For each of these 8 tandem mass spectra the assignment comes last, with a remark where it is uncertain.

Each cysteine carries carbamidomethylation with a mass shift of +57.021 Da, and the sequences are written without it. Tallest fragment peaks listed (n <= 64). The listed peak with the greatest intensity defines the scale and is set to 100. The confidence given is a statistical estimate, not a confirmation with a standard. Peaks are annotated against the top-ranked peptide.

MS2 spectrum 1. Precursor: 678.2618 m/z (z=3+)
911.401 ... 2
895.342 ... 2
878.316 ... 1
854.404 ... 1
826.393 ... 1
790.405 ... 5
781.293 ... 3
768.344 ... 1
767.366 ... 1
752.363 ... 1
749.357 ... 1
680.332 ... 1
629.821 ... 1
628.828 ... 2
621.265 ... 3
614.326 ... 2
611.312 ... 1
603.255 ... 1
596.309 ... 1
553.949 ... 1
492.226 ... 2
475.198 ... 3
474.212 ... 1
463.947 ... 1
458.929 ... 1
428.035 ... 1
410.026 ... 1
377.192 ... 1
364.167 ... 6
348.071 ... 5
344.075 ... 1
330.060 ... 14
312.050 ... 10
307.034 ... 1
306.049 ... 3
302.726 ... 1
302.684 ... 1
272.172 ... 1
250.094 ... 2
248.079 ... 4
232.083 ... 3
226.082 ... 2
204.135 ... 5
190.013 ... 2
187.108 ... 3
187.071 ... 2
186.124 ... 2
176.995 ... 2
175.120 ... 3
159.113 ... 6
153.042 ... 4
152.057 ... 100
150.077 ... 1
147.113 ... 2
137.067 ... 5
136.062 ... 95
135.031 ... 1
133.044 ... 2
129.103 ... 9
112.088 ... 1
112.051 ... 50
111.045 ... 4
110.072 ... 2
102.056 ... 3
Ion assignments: y1 = 147.113, y2 = 204.135, y3 = 364.167, y4 = 492.226, y5 = 621.265, y6 = 781.293, y7 = 895.342, b5 = 611.312, y1-H2O = 129.103, y2-H2O = 186.124, y2-NH3 = 187.108, y4-H2O = 474.212, y4-NH3 = 475.198, y5-H2O = 603.255, y7-NH3 = 878.316, b3-H2O++ = 175.120, b6-H3PO4 = 680.332, b7-H3PO4 = 767.366, b8-H3PO4 = 854.404, immonium E = 102.056, immonium R-NH3 = 112.088, immonium C(cam) = 133.044
Peptide call: IPREDS[Phospho]SSGENCEQCGK (prob. 40%); alternatively IPREDSS[Phospho]SGENCEQCGK (prob. 30%); alternatively IPREDSSS[Phospho]GENCEQCGK (prob. 20%)
The fragments leave the site open.
Species: Neurospora crassa

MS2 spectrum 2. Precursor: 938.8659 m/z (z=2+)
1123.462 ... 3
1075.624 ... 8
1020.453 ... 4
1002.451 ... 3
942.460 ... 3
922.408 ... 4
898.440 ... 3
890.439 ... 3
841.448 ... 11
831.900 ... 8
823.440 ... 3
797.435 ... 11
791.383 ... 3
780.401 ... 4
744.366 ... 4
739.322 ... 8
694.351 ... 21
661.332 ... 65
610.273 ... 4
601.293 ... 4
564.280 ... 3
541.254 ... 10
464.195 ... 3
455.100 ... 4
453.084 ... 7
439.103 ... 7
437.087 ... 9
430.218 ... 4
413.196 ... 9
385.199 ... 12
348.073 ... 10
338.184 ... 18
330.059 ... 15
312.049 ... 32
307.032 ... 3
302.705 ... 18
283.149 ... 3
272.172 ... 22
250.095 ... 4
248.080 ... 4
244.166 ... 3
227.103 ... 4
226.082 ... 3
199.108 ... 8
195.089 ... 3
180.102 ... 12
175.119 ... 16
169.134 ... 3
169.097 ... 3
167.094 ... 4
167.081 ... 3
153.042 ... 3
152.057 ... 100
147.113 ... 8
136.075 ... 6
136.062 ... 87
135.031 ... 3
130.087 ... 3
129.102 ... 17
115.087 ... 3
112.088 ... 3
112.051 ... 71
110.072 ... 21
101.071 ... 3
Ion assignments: y1 = 175.119, y2 = 338.184, y4 = 564.280, y5 = 661.332, b4 = 413.196, b5 = 541.254, y6-H3PO4 = 744.366, b6-H3PO4 = 610.273, b7-H3PO4 = 739.322, a4 = 385.199, immonium Q = 101.071, immonium H = 110.072, immonium R-NH3 = 112.088, immonium Y = 136.075
Peptide call: FAGHQS[Phospho]EPTT[Phospho]PPEYR (prob. 95%)
Species: Neurospora crassa

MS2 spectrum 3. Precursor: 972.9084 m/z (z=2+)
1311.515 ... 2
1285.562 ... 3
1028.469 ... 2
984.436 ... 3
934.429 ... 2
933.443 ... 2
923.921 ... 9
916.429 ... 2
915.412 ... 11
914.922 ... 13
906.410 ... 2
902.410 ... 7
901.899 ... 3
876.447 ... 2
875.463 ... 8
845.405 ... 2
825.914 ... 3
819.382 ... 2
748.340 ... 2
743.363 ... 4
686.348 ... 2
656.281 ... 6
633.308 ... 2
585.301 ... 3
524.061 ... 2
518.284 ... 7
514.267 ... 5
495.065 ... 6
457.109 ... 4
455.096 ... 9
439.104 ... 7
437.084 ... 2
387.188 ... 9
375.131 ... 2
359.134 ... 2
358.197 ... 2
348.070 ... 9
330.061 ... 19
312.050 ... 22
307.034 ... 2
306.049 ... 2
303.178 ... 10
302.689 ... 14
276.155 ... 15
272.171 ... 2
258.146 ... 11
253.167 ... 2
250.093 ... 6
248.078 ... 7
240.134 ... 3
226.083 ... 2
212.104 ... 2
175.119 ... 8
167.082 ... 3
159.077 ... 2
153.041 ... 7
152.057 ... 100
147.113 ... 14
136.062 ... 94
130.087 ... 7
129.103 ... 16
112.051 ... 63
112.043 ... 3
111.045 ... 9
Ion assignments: y1 = 147.113, y2 = 276.155, y4 = 518.284, y5 = 633.308, y7 = 819.382, b4 = 514.267, b5 = 585.301, b6 = 686.348, b7 = 743.363, y1-H2O = 129.103, y1-NH3 = 130.087, y2-H2O = 258.146, y3-H2O = 387.188, b2-NH3 = 253.167, b10-H3PO4 = 1028.469, prec-H3PO4++ = 923.921
Peptide call: IRDEATGTS[Phospho]DGEDLEEK (prob. 65%); alternatively IRDEATGT[Phospho]SDGEDLEEK (prob. 30%)
The fragments leave the site open.
Species: Neurospora crassa

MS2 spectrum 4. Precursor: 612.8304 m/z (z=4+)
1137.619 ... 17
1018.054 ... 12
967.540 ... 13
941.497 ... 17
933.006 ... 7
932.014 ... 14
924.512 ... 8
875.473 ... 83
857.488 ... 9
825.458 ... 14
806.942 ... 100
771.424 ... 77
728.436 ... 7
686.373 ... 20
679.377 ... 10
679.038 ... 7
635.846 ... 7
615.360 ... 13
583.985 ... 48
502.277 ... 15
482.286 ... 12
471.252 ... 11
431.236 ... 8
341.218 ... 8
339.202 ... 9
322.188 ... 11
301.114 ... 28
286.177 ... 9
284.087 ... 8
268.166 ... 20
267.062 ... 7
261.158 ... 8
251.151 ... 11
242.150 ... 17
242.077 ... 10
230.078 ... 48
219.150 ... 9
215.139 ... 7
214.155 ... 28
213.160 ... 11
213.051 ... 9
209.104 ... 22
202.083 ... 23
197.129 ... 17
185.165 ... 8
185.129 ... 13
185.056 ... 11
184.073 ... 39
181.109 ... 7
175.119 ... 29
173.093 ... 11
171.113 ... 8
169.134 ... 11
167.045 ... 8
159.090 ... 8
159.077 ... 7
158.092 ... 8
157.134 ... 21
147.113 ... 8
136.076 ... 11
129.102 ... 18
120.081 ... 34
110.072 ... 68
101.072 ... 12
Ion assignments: y1 = 175.119, y4 = 431.236, y5 = 502.277, y6 = 615.360, y7 = 728.436, y8 = 857.488, y12++ = 635.846, y13++ = 686.373, y15++ = 771.424, y16++ = 806.942, y17++ = 875.473, y17+++ = 583.985, y18++ = 932.014, y19++ = 967.540, y20++ = 1018.054, y20+++ = 679.038, b2 = 230.078, b3 = 301.114, y1-NH3 = 158.092, b2-NH3 = 213.051, b3-NH3 = 284.087, a2 = 202.083, AL-CO internal = 157.134, GL internal = 171.113, TA internal = 173.093, HA-CO internal = 181.109, AL internal = 185.129, LT-H2O internal = 197.129, HA internal = 209.104, LT internal = 215.139, AGL internal = 242.150, IH internal = 251.151, ALT-H2O internal = 268.166, ALT internal = 286.177, AIH internal = 322.188, immonium H = 110.072, y20+++ isotope = 679.377
Peptide call: NDALTAIHAGLTAARDEILAANAR (prob. 99%)
Species: Neurospora crassa

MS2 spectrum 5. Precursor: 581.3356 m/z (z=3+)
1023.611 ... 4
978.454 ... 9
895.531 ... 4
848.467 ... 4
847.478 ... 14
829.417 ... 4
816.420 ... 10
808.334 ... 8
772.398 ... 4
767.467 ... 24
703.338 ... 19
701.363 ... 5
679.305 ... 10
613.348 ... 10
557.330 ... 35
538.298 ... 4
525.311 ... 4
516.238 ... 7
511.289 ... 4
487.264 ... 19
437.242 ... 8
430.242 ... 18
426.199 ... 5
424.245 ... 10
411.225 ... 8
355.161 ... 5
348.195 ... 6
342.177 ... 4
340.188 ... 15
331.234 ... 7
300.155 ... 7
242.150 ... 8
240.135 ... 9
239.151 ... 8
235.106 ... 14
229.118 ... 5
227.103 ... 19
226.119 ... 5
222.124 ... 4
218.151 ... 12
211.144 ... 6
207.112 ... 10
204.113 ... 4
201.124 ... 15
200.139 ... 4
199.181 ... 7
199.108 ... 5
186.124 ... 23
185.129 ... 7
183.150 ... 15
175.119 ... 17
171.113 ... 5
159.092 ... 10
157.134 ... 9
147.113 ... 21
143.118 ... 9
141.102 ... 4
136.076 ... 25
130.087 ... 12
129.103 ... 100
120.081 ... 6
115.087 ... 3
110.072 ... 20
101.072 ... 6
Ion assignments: y1 = 147.113, y2 = 218.151, y3 = 331.234, y5 = 557.330, y7 = 767.467, y1-H2O = 129.103, y1-NH3 = 130.087, y2-H2O = 200.139, y2-NH3 = 201.124, b2-H2O = 239.151, b2-NH3 = 240.135, b2-H2O++ = 120.081, b3-NH3 = 355.161, b4-NH3 = 426.199, b5-H2O = 538.298, b6-H2O = 701.363, b7-H2O = 772.398, b8-H2O = 829.417, a1 = 101.072, DAL internal = 300.155, LPE internal = 340.188, ALY internal = 348.195, PEIA internal = 411.225, PLPE internal = 437.242, immonium Y = 136.076
Peptide call: QKDALYAGKPLPEIAK (prob. 90%)
Species: Neurospora crassa

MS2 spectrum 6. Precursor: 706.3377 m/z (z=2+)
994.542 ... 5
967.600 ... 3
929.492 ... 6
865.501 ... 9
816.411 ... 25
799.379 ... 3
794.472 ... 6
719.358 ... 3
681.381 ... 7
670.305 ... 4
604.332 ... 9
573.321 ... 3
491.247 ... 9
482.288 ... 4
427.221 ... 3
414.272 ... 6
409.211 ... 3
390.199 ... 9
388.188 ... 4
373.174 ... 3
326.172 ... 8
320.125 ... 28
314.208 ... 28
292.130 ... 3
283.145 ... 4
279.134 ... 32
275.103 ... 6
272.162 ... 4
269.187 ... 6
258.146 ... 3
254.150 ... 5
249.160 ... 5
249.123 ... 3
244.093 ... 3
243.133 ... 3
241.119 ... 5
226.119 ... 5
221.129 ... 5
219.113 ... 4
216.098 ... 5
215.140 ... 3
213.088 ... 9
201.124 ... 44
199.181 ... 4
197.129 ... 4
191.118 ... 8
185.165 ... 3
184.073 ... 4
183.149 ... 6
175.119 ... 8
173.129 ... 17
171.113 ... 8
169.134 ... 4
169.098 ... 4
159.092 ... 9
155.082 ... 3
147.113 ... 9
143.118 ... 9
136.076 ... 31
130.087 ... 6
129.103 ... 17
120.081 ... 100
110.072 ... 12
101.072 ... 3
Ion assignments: y1 = 147.113, y3 = 390.199, y4 = 491.247, y5 = 604.332, y6 = 719.358, y7 = 816.411, y8 = 929.492, b3 = 320.125, y1-H2O = 129.103, y1-NH3 = 130.087, y2-H2O = 258.146, y3-NH3 = 373.174, y7-NH3 = 799.379, a3 = 292.130, LT-H2O internal = 197.129, PD internal = 213.088, LT internal = 215.140, TN internal = 216.098, NE internal = 244.093, LPD internal = 326.172, PDLT internal = 427.221, PDLTNE internal = 670.305, immonium F = 120.081, immonium Y = 136.076
Peptide call: DGFYLPDLTNEK (prob. 99%)
Species: Neurospora crassa

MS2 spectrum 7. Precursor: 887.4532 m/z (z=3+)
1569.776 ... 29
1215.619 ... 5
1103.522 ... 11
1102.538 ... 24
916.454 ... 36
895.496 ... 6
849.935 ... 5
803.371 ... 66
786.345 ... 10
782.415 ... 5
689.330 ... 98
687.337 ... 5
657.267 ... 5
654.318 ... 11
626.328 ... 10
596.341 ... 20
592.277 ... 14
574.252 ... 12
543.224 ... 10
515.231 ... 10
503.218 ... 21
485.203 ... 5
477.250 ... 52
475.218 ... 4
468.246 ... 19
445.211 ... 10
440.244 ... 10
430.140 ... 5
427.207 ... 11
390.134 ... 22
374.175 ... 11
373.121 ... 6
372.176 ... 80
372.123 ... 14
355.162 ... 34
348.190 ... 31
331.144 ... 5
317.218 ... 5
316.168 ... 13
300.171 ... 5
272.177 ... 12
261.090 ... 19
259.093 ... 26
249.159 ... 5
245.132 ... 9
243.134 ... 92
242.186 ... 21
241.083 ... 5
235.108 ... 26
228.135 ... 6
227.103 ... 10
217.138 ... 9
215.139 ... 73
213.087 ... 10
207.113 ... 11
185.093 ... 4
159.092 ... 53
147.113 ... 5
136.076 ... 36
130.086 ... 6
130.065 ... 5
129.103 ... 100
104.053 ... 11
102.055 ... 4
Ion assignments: y1 = 147.113, y3 = 317.218, y4 = 477.250, y5 = 592.277, y6 = 689.330, y7 = 803.371, y8 = 916.454, y9 = 1102.538, y10 = 1215.619, y13 = 1569.776, b2 = 243.134, b3 = 372.176, b4 = 503.218, b6 = 687.337, y1-H2O = 129.103, y1-NH3 = 130.086, y2-H2O = 242.186, y7-NH3 = 786.345, b4-H2O = 485.203, a2 = 215.139, PD-CO internal = 185.093, AY-CO internal = 207.113, PD internal = 213.087, ML-CO internal = 217.138, PE internal = 227.103, IN internal = 228.135, AY internal = 235.108, EE-H2O internal = 241.083, ML internal = 245.132, EE internal = 259.093, EM internal = 261.090, LW-CO internal = 272.177, LW internal = 300.171, MLA internal = 316.168, CGL internal = 331.144, LAY internal = 348.190, PEQ internal = 355.162, EEM-H2O internal = 372.123, PDC internal = 373.121, EML internal = 374.175, EEM internal = 390.134, PDCG internal = 430.140, EMLA internal = 445.211, PEQL internal = 468.246, PDCGL internal = 543.224, immonium E = 102.055, immonium M = 104.053, immonium Y = 136.076, immonium W = 159.092
Peptide call: IEEMLAYLKPEQLWINPDCGLK (prob. 99%)
Species: Neurospora crassa

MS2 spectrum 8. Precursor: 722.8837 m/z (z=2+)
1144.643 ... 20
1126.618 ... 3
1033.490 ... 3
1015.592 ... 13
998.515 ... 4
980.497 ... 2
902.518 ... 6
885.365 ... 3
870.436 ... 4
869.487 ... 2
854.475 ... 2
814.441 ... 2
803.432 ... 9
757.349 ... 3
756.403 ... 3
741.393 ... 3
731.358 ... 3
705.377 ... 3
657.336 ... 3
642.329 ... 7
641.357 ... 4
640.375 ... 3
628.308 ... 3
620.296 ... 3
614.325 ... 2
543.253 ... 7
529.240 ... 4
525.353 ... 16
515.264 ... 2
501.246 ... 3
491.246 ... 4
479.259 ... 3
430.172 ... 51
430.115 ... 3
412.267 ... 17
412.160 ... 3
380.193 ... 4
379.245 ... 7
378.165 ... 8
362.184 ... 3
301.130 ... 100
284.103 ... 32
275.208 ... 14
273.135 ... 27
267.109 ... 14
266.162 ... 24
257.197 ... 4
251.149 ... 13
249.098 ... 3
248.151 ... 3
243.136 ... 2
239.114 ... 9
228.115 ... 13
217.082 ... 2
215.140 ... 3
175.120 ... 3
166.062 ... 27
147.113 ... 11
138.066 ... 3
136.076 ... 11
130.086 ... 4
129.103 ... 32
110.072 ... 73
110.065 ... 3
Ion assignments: y1 = 147.113, y2 = 275.208, y3 = 412.267, y4 = 525.353, y5 = 640.375, y6 = 803.432, y7 = 902.518, y8 = 1015.592, y9 = 1144.643, y10++ = 641.357, b2 = 301.130, b3 = 430.172, b4 = 543.253, b5 = 642.329, b8 = 1033.490, y1-H2O = 129.103, y1-NH3 = 130.086, y2-H2O = 257.197, y9-H2O = 1126.618, b3-H2O = 412.160, a2 = 273.135, a4 = 515.264, EI-CO internal = 215.140, HE-CO internal = 239.114, EI internal = 243.136, HE-H2O internal = 249.098, LH internal = 251.149, HK internal = 266.162, HE internal = 267.109, HEI-H2O internal = 362.184, VYD internal = 378.165, LHK internal = 379.245, HEI internal = 380.193, HEIV internal = 479.259, YDLH internal = 529.240, immonium H = 110.072, immonium Y = 136.076
Peptide call: YHEIVYDLHKK (prob. 99%)
Species: Neurospora crassa

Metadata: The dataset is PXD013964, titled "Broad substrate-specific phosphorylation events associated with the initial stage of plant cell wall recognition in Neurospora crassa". Source organism: Neurospora crassa. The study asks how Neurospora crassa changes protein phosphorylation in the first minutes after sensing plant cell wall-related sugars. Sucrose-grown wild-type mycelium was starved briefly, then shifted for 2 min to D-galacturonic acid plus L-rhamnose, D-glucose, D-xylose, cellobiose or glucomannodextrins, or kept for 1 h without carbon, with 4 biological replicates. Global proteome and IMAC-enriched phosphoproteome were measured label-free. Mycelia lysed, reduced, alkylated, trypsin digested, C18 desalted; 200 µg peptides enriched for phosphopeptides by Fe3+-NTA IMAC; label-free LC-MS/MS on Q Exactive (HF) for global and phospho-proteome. The protease used was trypsin.